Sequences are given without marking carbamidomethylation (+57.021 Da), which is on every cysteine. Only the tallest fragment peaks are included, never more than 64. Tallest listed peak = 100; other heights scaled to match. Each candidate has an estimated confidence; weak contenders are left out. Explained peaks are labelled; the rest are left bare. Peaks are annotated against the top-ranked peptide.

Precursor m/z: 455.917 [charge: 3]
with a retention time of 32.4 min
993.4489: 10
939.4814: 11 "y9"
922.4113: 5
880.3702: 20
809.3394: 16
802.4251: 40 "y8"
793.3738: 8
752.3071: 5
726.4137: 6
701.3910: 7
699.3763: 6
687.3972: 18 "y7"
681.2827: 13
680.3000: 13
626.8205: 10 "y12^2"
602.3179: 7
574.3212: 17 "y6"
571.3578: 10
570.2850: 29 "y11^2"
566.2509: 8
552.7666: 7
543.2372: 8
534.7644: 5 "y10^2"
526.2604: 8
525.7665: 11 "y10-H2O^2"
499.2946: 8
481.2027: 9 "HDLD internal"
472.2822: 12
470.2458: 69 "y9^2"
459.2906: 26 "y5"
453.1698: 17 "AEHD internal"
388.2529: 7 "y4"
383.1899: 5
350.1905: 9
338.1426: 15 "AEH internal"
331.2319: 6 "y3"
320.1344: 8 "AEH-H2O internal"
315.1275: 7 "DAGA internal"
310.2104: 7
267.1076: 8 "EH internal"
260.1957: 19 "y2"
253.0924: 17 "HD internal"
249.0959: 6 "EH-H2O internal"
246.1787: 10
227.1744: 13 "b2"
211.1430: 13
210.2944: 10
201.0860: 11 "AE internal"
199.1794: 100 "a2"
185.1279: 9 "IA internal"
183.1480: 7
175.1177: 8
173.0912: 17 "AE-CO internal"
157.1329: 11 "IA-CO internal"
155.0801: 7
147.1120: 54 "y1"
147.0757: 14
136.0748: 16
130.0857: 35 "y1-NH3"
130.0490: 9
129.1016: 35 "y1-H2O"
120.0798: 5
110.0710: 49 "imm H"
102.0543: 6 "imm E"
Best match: LIAEHDLDAGAIK
Probability correct: 99%
Could also be: n/a
Mods: none | Formula: C60H100N16O20 | Intensity explained: 70% | Backbone bonds with an ion: 12 of 12 | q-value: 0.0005 | Neutral mass: 1364.729 Da | Stretches of unproven order: none

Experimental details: Digestion: trypsin. Analysis was carried out on Q Exactive HF-X.